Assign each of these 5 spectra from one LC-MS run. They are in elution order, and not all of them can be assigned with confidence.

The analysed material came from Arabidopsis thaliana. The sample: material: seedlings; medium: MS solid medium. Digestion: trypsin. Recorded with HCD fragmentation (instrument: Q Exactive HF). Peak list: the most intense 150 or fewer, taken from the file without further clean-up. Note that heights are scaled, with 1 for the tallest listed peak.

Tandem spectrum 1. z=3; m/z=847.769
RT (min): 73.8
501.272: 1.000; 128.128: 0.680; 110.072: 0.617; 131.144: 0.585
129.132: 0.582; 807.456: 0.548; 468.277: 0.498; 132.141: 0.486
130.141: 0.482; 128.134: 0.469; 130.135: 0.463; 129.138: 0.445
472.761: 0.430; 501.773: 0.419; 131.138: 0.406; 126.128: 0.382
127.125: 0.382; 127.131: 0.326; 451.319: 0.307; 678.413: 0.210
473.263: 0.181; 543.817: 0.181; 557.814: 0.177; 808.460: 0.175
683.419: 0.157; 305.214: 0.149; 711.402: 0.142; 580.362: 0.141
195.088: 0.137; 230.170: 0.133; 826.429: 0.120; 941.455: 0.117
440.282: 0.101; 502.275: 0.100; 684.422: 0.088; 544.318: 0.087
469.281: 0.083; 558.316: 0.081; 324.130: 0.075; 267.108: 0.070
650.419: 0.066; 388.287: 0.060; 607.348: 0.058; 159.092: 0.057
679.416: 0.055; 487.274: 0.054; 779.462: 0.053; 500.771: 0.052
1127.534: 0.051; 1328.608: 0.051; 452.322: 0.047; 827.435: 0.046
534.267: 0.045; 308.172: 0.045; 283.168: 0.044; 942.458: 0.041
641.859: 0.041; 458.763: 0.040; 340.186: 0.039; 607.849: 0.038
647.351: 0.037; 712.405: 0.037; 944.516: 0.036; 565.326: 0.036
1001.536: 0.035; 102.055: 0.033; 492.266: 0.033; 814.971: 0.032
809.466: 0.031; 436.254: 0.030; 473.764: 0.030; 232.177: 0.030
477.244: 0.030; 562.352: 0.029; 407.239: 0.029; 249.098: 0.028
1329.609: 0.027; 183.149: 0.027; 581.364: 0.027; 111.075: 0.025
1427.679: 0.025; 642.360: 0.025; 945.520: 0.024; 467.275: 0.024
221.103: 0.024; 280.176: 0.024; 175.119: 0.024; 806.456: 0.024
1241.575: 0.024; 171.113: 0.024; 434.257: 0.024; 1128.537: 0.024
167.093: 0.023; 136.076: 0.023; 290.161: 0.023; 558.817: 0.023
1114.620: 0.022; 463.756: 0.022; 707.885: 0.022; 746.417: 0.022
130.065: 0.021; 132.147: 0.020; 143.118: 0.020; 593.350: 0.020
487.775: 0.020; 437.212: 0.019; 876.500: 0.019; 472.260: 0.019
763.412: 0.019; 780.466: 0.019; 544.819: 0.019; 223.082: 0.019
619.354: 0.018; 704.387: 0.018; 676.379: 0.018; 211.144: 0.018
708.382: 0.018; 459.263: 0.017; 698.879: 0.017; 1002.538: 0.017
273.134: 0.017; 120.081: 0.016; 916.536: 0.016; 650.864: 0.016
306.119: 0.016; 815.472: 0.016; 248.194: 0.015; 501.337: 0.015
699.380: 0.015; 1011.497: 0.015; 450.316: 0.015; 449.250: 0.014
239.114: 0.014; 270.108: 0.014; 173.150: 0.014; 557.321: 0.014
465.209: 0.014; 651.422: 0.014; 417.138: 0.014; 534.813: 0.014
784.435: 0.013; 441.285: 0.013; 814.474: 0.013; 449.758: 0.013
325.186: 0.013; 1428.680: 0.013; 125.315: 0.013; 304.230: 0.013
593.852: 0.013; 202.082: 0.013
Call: (+304.21)-YPIEHGIVSNWDDMEK(+304.21) (99%)
Intensity explained: 89%
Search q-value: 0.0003
Interpreted peaks:
- 501.272: b6++
- 128.128: tag reporter
- 110.072: Imm-H
- 131.144: tag reporter
- 129.132: tag reporter
- 807.456: b4
- 468.277: b1
- 132.141: tag reporter
- 130.141: tag reporter
- 128.134: tag reporter
- 130.135: tag reporter
- 129.138: tag reporter
- 472.761: b5++
- 501.773: b6++ isotope
- 131.138: tag reporter
- 126.128: tag reporter
- 127.125: tag reporter
- 127.131: tag reporter
- 451.319: y1
- 678.413: b3
- 473.263: b5++ isotope
- 557.814: b7++
- 808.460: b4 isotope
- 305.214: tag ion
- 711.402: y3
- 580.362: y2
- 195.088: int. HG
- 826.429: y4
- 941.455: y5
- 440.282: a1
- 502.275: b6++ 2nd isotope
- 469.281: b1 isotope
- 558.316: b7++ isotope
- 324.130: int. EHG
- 267.108: int. EH
- 650.419: a3
- 607.348: b8++
- 159.092: Imm-W
- 679.416: b3 isotope
- 779.462: a4
- 1127.534: y6
- 1328.608: y8
- 452.322: y1 isotope
- 827.435: y4 isotope
- 534.267: int. PIEHG
- 308.172: int. HGI
- 942.458: y5 isotope
- 641.859: b9-H2O++
- 340.186: int. PIE
- 607.849: b8++ isotope
- 647.351: int. PIEHGI
- 712.405: y3 isotope
- 944.516: b5
- 565.326: b2
- 1001.536: b6
- 102.055: Imm-E
- 492.266: b6-H2O++
- 809.466: b4 2nd isotope
- 473.764: b5++ 2nd isotope
- 477.244: int. PIEH
- 562.352: y2-H2O
- 407.239: int. HGIV
- 249.098: int. EH-H2O
- 1329.609: y8 isotope
- 183.149: int. PI-CO
- 581.364: y2 isotope
- 111.075: Imm-H isotope
- 1427.679: y9
- 642.360: b9-H2O++ isotope
- 945.520: b5 isotope
- 1241.575: y7
- 171.113: int. GI
- 1128.537: y6 isotope
- 167.093: int. HG-CO
- 136.076: Imm-Y
- 558.817: b7++ 2nd isotope
- 1114.620: b7
- 463.756: b5-H2O++
- 707.885: b10++
- 132.147: tag reporter
- 143.118: int. GI-CO
- 437.212: int. IEHG
- 780.466: a4 isotope
- 211.144: int. PI
- 708.382: b10++ isotope
- 698.879: b10-H2O++
- 1002.538: b6 isotope
- 650.864: b9++
- 306.119: int. EHG-H2O
- 699.380: b10-H2O++ isotope
- 239.114: int. EH-CO
- 651.422: a3 isotope
- 417.138: int. WDD
- 441.285: a1 isotope
- 1428.680: y9 isotope
- 202.082: int. SN

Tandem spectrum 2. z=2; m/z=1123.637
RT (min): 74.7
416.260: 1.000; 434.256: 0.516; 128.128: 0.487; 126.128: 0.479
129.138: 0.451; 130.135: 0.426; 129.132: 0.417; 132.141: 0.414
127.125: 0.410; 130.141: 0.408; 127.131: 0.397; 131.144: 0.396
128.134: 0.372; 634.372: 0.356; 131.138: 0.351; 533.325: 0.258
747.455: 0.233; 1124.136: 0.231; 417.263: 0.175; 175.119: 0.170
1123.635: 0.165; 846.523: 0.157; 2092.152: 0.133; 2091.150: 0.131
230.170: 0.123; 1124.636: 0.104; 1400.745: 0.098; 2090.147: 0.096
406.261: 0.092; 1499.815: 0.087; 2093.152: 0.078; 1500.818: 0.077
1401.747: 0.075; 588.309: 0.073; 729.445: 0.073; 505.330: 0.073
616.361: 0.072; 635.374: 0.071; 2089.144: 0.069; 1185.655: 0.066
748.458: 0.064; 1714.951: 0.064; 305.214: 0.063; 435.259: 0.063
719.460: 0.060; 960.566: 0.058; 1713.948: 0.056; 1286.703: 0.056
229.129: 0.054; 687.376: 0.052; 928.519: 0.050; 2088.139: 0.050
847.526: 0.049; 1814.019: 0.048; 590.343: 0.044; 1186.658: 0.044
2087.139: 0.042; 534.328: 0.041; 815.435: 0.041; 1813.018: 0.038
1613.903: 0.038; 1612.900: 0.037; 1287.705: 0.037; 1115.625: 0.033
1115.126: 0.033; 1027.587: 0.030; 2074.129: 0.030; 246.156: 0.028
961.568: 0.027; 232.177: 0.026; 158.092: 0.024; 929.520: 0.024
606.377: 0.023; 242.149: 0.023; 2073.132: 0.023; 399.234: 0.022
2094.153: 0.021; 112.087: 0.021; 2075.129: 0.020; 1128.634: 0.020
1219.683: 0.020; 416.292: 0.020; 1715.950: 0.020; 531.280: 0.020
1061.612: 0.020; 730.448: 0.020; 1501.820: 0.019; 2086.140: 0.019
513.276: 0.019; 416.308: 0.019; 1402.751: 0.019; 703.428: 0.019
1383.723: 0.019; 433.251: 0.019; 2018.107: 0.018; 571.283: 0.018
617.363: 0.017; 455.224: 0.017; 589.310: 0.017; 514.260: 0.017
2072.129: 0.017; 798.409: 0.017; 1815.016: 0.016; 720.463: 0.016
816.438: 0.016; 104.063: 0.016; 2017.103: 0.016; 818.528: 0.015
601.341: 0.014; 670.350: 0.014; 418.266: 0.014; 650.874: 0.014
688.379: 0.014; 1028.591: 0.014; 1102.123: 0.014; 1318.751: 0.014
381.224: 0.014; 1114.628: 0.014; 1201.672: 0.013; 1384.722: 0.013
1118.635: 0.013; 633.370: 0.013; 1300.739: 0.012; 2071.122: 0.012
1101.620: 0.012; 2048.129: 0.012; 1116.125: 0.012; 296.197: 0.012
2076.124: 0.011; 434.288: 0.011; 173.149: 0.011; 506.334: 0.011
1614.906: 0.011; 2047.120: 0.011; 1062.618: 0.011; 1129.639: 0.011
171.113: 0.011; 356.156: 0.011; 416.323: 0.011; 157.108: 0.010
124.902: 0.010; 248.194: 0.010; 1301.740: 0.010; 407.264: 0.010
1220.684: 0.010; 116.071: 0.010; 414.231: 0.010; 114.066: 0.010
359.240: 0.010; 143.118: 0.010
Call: (+304.21)-EVTIVNTGTVLQVGDGIAR (99%)
Intensity explained: 88%
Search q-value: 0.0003
Protein's organism: Arabidopsis thaliana
Interpreted peaks:
- 416.260: y4
- 434.256: b1
- 128.128: tag reporter
- 126.128: tag reporter
- 129.138: tag reporter
- 130.135: tag reporter
- 129.132: tag reporter
- 132.141: tag reporter
- 127.125: tag reporter
- 130.141: tag reporter
- 127.131: tag reporter
- 131.144: tag reporter
- 128.134: tag reporter
- 634.372: b3
- 131.138: tag reporter
- 533.325: b2
- 747.455: b4
- 1124.136: parent++ isotope
- 175.119: y1
- 1123.635: parent++
- 846.523: b5
- 1124.636: parent++ 2nd isotope
- 1400.745: y14
- 406.261: a1
- 1499.815: y15
- 1500.818: y15 isotope
- 1401.747: y14 isotope
- 588.309: y6
- 729.445: b4-H2O
- 505.330: a2
- 616.361: b3-H2O
- 635.374: b3 isotope
- 1185.655: y12
- 748.458: b4 isotope
- 1714.951: y17 isotope
- 305.214: tag ion
- 435.259: b1 isotope
- 719.460: a4
- 960.566: b6
- 1713.948: y17
- 1286.703: y13
- 229.129: y2-NH3
- 687.376: y7
- 928.519: y9
- 847.526: b5 isotope
- 1814.019: y18 isotope
- 1186.658: y12 isotope
- 534.328: b2 isotope
- 815.435: y8
- 1813.018: y18
- 1613.903: y16 isotope
- 1612.900: y16
- 1287.705: y13 isotope
- 1115.625: parent-NH3++ isotope
- 1115.126: parent-NH3++
- 1027.587: y10
- 246.156: y2
- 961.568: b6 isotope
- 158.092: y1-NH3
- 929.520: y9 isotope
- 606.377: a3
- 242.149: int. LQ
- 399.234: y4-NH3
- 112.087: Imm-R-NH3
- 1128.634: y11
- 1219.683: b9
- 1715.950: y17 2nd isotope
- 1061.612: b7
- 730.448: b4-H2O isotope
- 1501.820: y15 2nd isotope
- 513.276: y5-H2O
- 1402.751: y14 2nd isotope
- 1383.723: y14-NH3
- 571.283: y6-NH3
- 617.363: b3-H2O isotope
- 589.310: y6 isotope
- 514.260: y5-NH3
- 798.409: y8-NH3
- 1815.016: y18 2nd isotope
- 720.463: a4 isotope
- 816.438: y8 isotope
- 818.528: a5
- 670.350: y7-NH3
- 688.379: y7 isotope
- 1028.591: y10 isotope
- 1318.751: b10
- 1114.628: parent-H2O++
- 1201.672: b9-H2O
- 1384.722: y14-NH3 isotope
- 1118.635: b8
- 1300.739: b10-H2O
- 1116.125: parent-NH3++ 2nd isotope
- 506.334: a2 isotope
- 1614.906: y16 2nd isotope
- 1062.618: b7 isotope
- 1129.639: y11 isotope
- 171.113: int. GI
- 157.108: y1-H2O
- 1301.740: b10-H2O isotope
- 407.264: a1 isotope
- 1220.684: b9 isotope
- 359.240: y3
- 143.118: int. GI-CO

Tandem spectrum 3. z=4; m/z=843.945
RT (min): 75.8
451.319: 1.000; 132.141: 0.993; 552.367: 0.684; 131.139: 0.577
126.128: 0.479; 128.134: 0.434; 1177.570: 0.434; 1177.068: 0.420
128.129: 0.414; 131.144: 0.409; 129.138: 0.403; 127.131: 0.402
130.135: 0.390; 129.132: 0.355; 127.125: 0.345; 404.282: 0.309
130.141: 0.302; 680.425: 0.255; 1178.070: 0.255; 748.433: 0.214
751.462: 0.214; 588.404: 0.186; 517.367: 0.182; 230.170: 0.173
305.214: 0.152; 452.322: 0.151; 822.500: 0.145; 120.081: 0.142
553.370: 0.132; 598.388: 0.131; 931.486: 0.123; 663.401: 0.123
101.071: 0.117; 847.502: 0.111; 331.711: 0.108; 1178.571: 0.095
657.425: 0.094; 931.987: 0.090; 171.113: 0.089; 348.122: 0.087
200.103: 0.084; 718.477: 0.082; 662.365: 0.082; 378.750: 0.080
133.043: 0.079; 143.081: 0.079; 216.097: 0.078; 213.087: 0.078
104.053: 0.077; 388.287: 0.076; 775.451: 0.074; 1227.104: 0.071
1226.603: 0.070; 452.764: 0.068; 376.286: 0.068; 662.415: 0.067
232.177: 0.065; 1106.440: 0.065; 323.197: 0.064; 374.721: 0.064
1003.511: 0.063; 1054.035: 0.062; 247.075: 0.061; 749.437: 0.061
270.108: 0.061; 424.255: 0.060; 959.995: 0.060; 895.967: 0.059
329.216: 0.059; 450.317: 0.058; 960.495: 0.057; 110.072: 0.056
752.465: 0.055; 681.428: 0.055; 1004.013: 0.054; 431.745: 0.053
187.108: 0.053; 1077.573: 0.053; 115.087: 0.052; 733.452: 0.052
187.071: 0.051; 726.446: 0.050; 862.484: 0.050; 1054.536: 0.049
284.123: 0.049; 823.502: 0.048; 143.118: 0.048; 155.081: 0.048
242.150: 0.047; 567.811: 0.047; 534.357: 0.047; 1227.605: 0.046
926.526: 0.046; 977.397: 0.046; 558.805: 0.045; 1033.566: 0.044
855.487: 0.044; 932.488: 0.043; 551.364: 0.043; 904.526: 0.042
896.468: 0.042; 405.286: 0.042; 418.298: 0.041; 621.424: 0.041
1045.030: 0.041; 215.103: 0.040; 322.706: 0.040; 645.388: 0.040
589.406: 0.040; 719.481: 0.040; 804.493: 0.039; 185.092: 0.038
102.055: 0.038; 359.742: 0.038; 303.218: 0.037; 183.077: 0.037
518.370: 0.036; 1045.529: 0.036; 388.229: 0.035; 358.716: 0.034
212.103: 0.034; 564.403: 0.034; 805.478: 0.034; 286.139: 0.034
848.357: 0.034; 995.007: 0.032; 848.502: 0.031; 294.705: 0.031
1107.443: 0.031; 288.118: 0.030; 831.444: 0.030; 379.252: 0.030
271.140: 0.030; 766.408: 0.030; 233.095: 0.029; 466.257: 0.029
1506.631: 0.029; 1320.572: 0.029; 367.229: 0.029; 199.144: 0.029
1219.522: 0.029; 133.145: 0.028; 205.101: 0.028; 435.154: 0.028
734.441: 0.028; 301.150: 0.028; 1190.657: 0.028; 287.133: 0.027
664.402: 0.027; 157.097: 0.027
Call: (+304.21)-VIAC(+57.02)VGETLEEREAGSTMDVVAAQTK(+304.21) (99%)
Intensity explained: 82%
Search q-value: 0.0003
Protein's organism: Arabidopsis thaliana
Interpreted peaks:
- 451.319: y1
- 132.141: tag reporter
- 552.367: y2
- 131.139: tag reporter
- 126.128: tag reporter
- 128.134: tag reporter
- 1177.570: b19++ isotope
- 1177.068: b19++
- 128.129: tag reporter
- 131.144: tag reporter
- 129.138: tag reporter
- 127.131: tag reporter
- 130.135: tag reporter
- 129.132: tag reporter
- 127.125: tag reporter
- 404.282: b1
- 130.141: tag reporter
- 680.425: y3
- 1178.070: b19++ 2nd isotope
- 748.433: b4
- 751.462: y4
- 588.404: b3
- 517.367: b2
- 305.214: tag ion
- 452.322: y1 isotope
- 822.500: y5
- 553.370: y2 isotope
- 931.486: b14++
- 663.401: y3-NH3
- 101.071: Imm-Q
- 847.502: b5
- 331.711: y3-H2O++
- 1178.571: b19++ 3rd isotope
- 931.987: b14++ isotope
- 171.113: int. VA
- 348.122: int. TMD
- 200.103: int. AQ
- 133.043: Imm-C(cam)
- 143.081: int. AA
- 216.097: int. AGS
- 104.053: Imm-M
- 1227.104: b20++ isotope
- 1226.603: b20++
- 376.286: a1
- 662.415: y3-H2O
- 1003.511: b16++
- 1054.035: b17++
- 247.075: int. MD
- 749.437: b4 isotope
- 270.108: int. GET-H2O
- 959.995: b15++
- 895.967: b13++
- 960.495: b15++ isotope
- 752.465: y4 isotope
- 681.428: y3 isotope
- 1004.013: b16++ isotope
- 187.108: int. DV-CO
- 115.087: int. AA-CO
- 733.452: y4-H2O
- 187.071: int. GE
- 1054.536: b17++ isotope
- 823.502: y5 isotope
- 143.118: int. VA-CO
- 242.150: int. VAA
- 534.357: y2-H2O
- 1227.605: b20++ 2nd isotope
- 1033.566: b7
- 932.488: b14++ 2nd isotope
- 904.526: b6
- 896.468: b13++ isotope
- 405.286: b1 isotope
- 1045.030: b17-H2O++
- 215.103: int. DV
- 589.406: b3 isotope
- 804.493: y5-H2O
- 102.055: Imm-E
- 518.370: b2 isotope
- 1045.529: b17-H2O++ isotope
- 805.478: y5-NH3
- 286.139: int. VGE
- 848.502: b5 isotope
- 288.118: int. GET
- 831.444: b12++
- 271.140: int. AAQ
- 233.095: int. TM
- 367.229: y4-H2O++
- 199.144: int. VV
- 133.145: tag reporter
- 205.101: int. TM-CO
- 435.154: int. STMD
- 734.441: y4-NH3
- 301.150: int. AQT
- 664.402: y3-NH3 isotope
- 157.097: int. VG
Probably mixed in: (+304.21)-IEDLSSQIQSQAAEQFK(+304.21), charge 3, m/z 844.13; its peaks: y2 598.388, b3 662.365, y3 726.446, b4 775.451, y4 855.487, b5 862.484, y5 926.526, b7 1077.573, b8 1190.657

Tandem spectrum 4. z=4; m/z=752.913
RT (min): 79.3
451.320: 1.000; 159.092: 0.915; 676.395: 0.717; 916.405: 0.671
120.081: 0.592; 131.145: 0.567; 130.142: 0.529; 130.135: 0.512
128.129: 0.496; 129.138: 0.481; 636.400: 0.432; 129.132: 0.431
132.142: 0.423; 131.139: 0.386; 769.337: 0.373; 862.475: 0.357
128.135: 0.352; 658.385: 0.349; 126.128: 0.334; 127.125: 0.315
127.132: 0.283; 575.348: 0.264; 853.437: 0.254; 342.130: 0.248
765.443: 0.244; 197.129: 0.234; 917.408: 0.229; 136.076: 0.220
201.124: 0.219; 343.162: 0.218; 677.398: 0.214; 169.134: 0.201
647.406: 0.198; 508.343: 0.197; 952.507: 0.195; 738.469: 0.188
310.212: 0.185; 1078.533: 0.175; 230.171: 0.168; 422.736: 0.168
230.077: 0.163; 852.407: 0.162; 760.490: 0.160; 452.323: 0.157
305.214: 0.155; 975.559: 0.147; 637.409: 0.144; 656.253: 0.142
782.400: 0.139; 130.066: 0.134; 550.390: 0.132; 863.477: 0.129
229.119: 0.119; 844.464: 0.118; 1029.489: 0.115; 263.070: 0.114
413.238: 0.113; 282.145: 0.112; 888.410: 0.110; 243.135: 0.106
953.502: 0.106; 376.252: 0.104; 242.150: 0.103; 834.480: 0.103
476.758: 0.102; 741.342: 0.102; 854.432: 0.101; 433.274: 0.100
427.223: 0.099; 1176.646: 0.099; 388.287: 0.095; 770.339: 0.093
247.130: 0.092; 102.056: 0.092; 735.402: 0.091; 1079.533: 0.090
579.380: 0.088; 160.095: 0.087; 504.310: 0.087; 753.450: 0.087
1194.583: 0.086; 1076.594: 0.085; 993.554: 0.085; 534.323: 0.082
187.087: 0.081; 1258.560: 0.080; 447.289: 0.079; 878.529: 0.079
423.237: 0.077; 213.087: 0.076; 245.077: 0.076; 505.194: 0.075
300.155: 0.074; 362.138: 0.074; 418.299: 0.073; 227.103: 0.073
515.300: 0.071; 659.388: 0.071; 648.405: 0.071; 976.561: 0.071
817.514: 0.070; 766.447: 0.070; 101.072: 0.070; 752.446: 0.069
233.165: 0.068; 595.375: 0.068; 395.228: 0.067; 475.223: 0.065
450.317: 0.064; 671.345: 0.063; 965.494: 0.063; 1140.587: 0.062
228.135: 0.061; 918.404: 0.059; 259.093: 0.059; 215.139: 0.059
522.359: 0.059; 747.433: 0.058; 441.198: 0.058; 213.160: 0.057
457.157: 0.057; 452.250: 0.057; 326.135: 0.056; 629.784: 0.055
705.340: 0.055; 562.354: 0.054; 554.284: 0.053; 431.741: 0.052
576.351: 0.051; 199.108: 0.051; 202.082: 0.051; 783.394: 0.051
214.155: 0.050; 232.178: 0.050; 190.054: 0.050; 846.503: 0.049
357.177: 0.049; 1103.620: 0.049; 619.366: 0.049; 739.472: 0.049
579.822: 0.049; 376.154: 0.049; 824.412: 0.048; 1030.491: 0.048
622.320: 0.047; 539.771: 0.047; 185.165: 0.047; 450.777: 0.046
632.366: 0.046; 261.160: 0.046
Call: (+304.21)-AAGATWIQLDEPVLVM(+15.99)DLEGQK(+304.21) (99%)
Intensity explained: 56%
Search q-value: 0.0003
Interpreted peaks:
- 451.320: y1
- 159.092: Imm-W
- 676.395: b5
- 131.145: tag reporter
- 130.142: tag reporter
- 130.135: tag reporter
- 128.129: tag reporter
- 129.138: tag reporter
- 636.400: y3
- 129.132: tag reporter
- 132.142: tag reporter
- 131.139: tag reporter
- 862.475: b6
- 128.135: tag reporter
- 658.385: b5-H2O
- 126.128: tag reporter
- 127.125: tag reporter
- 127.132: tag reporter
- 575.348: b4
- 342.130: int. DEP
- 765.443: y4
- 677.398: b5 isotope
- 310.212: int. PVL
- 452.323: y1 isotope
- 305.214: tag ion
- 975.559: b7
- 637.409: y3 isotope
- 863.477: b6 isotope
- 844.464: b6-H2O
- 282.145: int. LEG-H2O
- 376.252: b1
- 834.480: a6
- 102.056: Imm-E
- 579.380: y2
- 160.095: Imm-W isotope
- 504.310: b3
- 1076.594: y7-CH4SO
- 993.554: y6
- 447.289: b2
- 878.529: y5
- 505.194: int. M(+15.99)DLE
- 300.155: int. LEG
- 362.138: int. VM(+15.99)D
- 659.388: b5-H2O isotope
- 648.405: a5
- 976.561: b7 isotope
- 766.447: y4 isotope
- 101.072: Imm-Q
- 475.223: int. LVM(+15.99)D
- 671.345: int. PVLVM(+15.99)D
- 1140.587: y7
- 747.433: y4-H2O
- 441.198: int. DEPV
- 562.354: y2-NH3
- 576.351: b4 isotope
- 357.177: int. QLD
- 1103.620: b8
- 376.154: int. M(+15.99)DL

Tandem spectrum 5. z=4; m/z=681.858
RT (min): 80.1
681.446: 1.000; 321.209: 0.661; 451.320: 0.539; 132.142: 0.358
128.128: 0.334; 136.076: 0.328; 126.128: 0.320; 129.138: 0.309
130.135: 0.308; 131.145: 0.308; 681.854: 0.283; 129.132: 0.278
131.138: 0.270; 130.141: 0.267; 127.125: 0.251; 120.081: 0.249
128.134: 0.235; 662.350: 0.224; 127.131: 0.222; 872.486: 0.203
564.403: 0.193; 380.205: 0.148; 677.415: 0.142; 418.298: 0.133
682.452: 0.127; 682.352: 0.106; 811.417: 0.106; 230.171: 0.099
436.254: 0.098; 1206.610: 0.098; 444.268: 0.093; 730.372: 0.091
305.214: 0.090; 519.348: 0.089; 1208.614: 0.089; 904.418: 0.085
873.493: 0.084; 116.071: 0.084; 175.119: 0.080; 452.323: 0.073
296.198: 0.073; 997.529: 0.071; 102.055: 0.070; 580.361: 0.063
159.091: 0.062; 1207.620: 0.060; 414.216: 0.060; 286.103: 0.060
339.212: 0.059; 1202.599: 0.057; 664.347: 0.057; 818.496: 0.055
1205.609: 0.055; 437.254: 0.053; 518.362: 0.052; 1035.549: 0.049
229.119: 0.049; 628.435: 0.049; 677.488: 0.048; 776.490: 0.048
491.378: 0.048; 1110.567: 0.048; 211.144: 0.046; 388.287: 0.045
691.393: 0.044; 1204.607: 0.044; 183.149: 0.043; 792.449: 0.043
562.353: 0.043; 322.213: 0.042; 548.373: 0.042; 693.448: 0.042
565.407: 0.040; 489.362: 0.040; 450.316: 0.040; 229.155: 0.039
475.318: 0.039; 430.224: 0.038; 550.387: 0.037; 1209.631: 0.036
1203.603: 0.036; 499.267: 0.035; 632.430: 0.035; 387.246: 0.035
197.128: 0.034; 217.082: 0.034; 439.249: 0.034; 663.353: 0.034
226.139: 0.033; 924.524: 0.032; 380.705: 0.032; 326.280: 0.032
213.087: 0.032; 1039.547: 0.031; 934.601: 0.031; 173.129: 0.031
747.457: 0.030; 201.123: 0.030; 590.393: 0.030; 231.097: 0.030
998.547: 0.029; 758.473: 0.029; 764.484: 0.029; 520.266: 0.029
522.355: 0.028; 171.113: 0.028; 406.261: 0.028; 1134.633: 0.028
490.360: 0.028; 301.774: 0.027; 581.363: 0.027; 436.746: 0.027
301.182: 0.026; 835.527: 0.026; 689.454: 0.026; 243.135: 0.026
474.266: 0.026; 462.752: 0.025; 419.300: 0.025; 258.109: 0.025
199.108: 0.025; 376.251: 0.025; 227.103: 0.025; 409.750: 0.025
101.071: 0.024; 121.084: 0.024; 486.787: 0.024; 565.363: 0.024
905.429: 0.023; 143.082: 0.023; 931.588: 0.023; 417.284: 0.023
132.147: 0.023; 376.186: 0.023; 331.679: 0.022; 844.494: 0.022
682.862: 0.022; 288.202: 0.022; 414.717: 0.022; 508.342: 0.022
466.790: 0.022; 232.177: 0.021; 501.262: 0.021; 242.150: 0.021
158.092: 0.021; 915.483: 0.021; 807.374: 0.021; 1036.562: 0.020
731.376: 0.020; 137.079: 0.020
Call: no reliable match